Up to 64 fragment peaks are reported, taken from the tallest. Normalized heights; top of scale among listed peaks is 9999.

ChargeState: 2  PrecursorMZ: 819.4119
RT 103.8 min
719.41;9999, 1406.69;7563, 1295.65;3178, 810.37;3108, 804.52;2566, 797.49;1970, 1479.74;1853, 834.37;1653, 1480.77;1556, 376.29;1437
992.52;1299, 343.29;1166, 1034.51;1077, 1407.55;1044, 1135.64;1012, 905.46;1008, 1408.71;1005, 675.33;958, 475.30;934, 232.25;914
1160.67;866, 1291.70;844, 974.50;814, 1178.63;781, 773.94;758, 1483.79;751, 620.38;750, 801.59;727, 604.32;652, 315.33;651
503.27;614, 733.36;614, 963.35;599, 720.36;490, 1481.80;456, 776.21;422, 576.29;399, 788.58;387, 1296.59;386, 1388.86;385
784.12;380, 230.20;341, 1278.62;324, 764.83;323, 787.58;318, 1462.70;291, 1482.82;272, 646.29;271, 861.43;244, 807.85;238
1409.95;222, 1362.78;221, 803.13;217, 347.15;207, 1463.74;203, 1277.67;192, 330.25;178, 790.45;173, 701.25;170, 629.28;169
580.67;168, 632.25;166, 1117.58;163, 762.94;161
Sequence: [TMT6plex]-IC[Carbamidomethyl]TAETSWLDGR [99%]
Mods: a TMT 6/10/11-plex tag on the N-terminus and carbamidomethylation on C2
Elemental formula: C67[13C]4H113N18[15N]O23S
Theoretical neutral mass: 1636.8082 Da
Intensity explained: 57%
Species: Paratrimastix pyriformis
Specificity: one end was not made by the enzyme
Order not fixed by the main ion series: none
Ion assignments: y2 at 232.25; a1 at 315.33; b1 at 343.29; y3 at 347.15; a2 at 475.30; b2 at 503.27; a3 at 576.29; b3 at 604.32; y5 at 646.29; b4 at 675.33; y6 at 733.36; b5 at 804.52; precursor-H2O^2 at 810.37; y7 at 834.37; b6 at 905.46; y8 at 963.35; b7-H2O at 974.50; b7 at 992.52; y9 at 1034.51; y10-H2O at 1117.58; y10 at 1135.64; b8-H2O at 1160.67; b8 at 1178.63; y11-H2O at 1277.67; y11-NH3 at 1278.62; b9 at 1291.70; y11 at 1295.65; y11 13C at 1296.59; b10 at 1406.69; b10 13C at 1407.55; b11 at 1463.74

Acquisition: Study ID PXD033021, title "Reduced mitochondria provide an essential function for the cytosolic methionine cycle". Species sampled: Paratrimastix pyriformis. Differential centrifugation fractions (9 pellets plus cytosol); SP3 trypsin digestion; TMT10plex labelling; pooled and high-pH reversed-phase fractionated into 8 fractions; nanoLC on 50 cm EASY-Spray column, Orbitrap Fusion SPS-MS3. The enzyme used for digestion was trypsin. The instrument was Orbitrap Fusion, and the fragmentation method was CID. Low-resolution MS/MS; allow 0.5 m/z on fragment masses.